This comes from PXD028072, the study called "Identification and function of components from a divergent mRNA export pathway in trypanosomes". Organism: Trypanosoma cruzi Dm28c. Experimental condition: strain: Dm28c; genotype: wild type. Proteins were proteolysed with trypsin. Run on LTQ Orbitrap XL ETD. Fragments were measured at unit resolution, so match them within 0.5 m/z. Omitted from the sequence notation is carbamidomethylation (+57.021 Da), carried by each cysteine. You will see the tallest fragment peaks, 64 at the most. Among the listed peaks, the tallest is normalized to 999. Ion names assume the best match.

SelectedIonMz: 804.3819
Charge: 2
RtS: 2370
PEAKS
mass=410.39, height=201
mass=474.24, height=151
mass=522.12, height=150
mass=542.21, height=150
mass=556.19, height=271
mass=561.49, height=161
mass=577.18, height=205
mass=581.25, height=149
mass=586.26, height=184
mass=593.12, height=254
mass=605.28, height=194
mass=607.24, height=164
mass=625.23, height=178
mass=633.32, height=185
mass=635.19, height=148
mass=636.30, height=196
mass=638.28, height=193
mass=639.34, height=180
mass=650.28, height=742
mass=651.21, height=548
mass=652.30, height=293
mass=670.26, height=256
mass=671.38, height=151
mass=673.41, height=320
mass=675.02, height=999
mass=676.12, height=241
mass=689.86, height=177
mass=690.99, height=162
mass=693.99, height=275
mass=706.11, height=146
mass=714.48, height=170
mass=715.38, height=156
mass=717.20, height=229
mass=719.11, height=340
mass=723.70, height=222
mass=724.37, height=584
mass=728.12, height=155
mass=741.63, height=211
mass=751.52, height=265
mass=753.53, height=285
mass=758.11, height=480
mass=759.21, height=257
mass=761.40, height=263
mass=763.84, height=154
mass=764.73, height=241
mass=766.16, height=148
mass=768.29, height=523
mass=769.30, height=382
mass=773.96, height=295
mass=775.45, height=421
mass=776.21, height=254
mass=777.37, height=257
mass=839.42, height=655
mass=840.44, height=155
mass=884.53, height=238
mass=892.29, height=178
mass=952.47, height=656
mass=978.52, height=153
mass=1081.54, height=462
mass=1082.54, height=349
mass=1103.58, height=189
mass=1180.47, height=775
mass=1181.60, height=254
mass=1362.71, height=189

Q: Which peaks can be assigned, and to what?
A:
m/z 410.39: b5-18
m/z 650.28: y5-17
m/z 724.37: y6
m/z 751.52: b8-18
m/z 839.42: y7
m/z 840.44: y7 isotope
m/z 884.53: b9
m/z 952.47: y8
m/z 1081.54: y9
m/z 1082.54: y9 isotope
m/z 1180.47: y10
m/z 1181.60: y10 isotope
m/z 1362.71: y12-18

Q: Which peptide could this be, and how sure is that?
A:
1. VAGTVVELDGDEM[Oxidation]TR, 99%

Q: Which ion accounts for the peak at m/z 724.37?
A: The annotation at m/z 724.37 is y6, which stands for the last 6 residues (GDEMTR), charge 1+.

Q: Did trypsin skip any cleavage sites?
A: None.

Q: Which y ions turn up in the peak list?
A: y6, y7, y8, y9 and y10.

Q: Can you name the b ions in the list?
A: b9.